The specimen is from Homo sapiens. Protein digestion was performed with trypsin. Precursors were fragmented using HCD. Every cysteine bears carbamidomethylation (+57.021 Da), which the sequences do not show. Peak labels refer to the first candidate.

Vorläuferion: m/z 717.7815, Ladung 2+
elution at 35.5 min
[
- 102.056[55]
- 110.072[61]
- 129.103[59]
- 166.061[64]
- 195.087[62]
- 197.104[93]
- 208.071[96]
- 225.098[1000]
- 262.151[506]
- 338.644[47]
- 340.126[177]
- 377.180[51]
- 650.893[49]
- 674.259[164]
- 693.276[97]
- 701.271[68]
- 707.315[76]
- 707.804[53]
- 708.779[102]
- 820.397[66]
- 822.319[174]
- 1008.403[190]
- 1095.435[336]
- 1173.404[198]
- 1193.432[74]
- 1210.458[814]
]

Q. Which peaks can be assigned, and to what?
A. b2 = 225.098, y10 = 1210.458, y2 = 262.151, y9 = 1095.435, b10 = 1173.404, y8 = 1008.403, b3 = 340.126, y7 = 822.319, y11++ = 674.259, precursor-H2O++ = 708.779, y6 = 693.276, a2 = 197.104, y10-NH3 = 1193.432, immonium H = 110.072, immonium E = 102.056, y3 = 377.180

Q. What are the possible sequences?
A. SHN(deam)SWENSDDSR, probability 99%

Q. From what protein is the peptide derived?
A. Echinoderm microtubule-associated protein-like 4 (EML4, Q9HC35), residues 181 to 192.